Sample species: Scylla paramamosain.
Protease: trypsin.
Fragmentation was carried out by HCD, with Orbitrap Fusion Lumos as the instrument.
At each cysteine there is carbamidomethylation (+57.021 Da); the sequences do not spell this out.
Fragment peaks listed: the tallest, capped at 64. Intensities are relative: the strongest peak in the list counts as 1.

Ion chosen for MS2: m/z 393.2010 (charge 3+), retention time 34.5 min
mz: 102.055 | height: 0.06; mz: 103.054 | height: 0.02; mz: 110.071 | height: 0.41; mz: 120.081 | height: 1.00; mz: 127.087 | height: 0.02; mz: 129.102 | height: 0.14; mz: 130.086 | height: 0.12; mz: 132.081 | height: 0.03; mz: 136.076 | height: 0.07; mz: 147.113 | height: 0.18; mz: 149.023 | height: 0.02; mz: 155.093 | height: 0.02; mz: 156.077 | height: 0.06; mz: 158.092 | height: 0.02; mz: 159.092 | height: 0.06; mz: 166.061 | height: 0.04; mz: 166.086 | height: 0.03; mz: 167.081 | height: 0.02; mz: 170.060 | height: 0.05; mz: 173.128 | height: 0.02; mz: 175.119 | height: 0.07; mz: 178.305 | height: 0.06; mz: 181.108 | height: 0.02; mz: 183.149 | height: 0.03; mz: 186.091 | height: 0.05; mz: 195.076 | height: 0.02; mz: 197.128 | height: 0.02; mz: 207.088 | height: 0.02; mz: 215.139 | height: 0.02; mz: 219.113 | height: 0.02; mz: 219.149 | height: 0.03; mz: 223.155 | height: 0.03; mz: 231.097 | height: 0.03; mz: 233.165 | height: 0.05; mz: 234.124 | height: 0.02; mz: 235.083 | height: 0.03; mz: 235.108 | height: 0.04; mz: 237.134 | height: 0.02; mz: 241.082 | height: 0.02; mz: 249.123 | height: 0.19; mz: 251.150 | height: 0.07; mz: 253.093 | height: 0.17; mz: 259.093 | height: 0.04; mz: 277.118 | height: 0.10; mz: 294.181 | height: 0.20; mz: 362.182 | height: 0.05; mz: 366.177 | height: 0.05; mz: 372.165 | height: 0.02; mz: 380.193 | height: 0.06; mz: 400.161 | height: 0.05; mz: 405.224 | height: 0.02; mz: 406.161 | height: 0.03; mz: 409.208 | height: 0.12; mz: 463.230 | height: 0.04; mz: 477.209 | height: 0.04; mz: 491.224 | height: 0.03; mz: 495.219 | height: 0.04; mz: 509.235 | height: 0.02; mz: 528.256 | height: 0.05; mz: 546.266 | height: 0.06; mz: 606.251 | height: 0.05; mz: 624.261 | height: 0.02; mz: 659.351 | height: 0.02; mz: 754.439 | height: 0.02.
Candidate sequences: {"IFEELHN[Deamidated]FK": 0.99}
Mods: deamidation on N7 | Chemical formula: C56H80N12O16 | Calculated mass: 1176.5815 Da | Matched intensity: 74% | Cleavages seen: 5 of 8 | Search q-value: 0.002 | Protein match: Tyrosinase copper-binding domain-containing protein (O3P69_015327, A0AAW0T6A2) | Protein positions: 656-664 | Residues the ladder does not order: I1-E4
Assignments: y1 147.113 | y2 294.181 | y3 409.208 | y4 546.266 | y5 659.351 | y1-H2O 129.102 | y1-NH3 130.086 | y4-H2O 528.256 | a2 233.165 | int(LH-CO) 223.155 | int(EE-CO) 231.097 | int(EE-H2O) 241.082 | int(FE-CO) 249.123 | int(LH) 251.150 | int(HN[Deamidated]) 253.093 | int(EE) 259.093 | int(FE) 277.118 | int(ELH-H2O) 362.182 | int(LHN[Deamidated]) 366.177 | int(ELH) 380.193 | int(HN[Deamidated]F) 400.161 | int(FEE) 406.161 | int(ELHN[Deamidated]) 495.219 | int(EELH) 509.235 | Imm-E 102.055 | Imm-H 110.071 | Imm-F 120.081